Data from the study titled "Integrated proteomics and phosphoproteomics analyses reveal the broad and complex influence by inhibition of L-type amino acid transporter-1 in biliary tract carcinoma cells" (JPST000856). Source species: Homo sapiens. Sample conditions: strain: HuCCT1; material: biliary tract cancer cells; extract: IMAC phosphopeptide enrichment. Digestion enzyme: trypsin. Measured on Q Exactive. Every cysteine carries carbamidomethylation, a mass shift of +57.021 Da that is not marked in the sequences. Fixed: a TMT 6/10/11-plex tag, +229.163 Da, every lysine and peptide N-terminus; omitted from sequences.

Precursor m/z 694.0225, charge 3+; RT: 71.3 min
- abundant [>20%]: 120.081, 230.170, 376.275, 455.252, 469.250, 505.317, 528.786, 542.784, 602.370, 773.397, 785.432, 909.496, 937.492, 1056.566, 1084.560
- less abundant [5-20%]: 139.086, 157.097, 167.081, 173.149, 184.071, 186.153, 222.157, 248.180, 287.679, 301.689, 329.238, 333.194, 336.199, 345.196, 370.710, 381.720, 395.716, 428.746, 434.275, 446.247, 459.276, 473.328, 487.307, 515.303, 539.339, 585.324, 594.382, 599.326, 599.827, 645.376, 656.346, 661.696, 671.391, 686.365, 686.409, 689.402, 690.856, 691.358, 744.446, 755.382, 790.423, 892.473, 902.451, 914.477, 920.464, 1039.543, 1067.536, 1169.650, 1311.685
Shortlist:
* DRTTSFFLNS(ph)PEK	0.98
Chemical formula: C84[13C]8H145N20[15N]2O30P
Mass error: +0.6 ppm
Cleavages seen: 9 of 12
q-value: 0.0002
Organism: Homo sapiens
Residues the ladder does not order: R2-S5
Identified fragments: immonium F = 120.08; tag ion = 230.17; y1 = 376.28; y3 = 602.37; y2 = 505.32; b7++ = 542.78; a7 = 1056.57; b6++ = 469.25; a6 = 909.50; b6 = 937.49; y5-H3PO4 = 785.43; b7 = 1084.56; b5-NH3 = 773.40; y2-H2O = 487.31; y3++ = 301.69; b6-NH3 = 920.46; y4-H3PO4 = 671.39; b3-NH3 = 585.32; b5++ = 395.72; b8++ isotope = 599.83; b10-H3PO4++ isotope = 691.36; b7-NH3 = 1067.54; b8++ = 599.33; b1 = 345.20; b9 = 1311.69; b10-H3PO4++ = 690.86; b9++ = 656.35; b4-NH3 = 686.37; b5 = 790.42; y4-H3PO4++ = 336.20